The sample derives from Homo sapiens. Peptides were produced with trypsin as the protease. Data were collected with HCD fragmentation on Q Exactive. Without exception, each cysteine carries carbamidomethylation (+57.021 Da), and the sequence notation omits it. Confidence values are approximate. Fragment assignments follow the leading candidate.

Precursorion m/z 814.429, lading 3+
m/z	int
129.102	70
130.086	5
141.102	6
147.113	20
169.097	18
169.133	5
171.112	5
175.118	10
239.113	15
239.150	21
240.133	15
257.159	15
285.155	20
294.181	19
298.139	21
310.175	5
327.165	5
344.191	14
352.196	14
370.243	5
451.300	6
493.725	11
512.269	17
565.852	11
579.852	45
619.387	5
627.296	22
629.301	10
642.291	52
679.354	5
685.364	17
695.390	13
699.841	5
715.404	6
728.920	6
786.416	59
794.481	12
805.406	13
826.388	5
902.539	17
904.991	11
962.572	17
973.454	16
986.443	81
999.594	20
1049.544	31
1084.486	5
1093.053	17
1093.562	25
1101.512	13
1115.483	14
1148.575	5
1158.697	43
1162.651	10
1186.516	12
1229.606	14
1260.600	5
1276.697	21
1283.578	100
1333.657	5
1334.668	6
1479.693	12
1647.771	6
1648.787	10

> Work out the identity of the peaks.
  1283.578 y11
  986.443 y8
  129.102 y1-H2O
  642.291 y11²⁺
  579.852 b11²⁺
  1158.697 b11
  1049.544 y19²⁺
  1093.562 y20²⁺+i
  627.296 y5
  239.150 b2-H2O
  298.139 internal PAE
  147.113 y1
  294.181 internal PVP
  169.097 internal PA
  1093.053 y20²⁺
  962.572 b9
  512.269 y4
  240.133 b2-NH3
  257.159 b2
  1115.483 y9
  344.191 b3
  794.481 b7
  1479.693 y13
  1186.516 y10
  493.725 y8²⁺
  1648.787 y15+i
  141.102 internal PA-CO
  451.300 internal PPKK
  1647.771 y15
  310.175 y2
  130.086 y1-NH3
  1148.575 y21-NH3²⁺
  327.165 b3-NH3
  619.387 internal PPKKPA

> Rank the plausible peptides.
KQSPPKKPAPVPAEPFDN(deam)TTYK
Confidence: 99%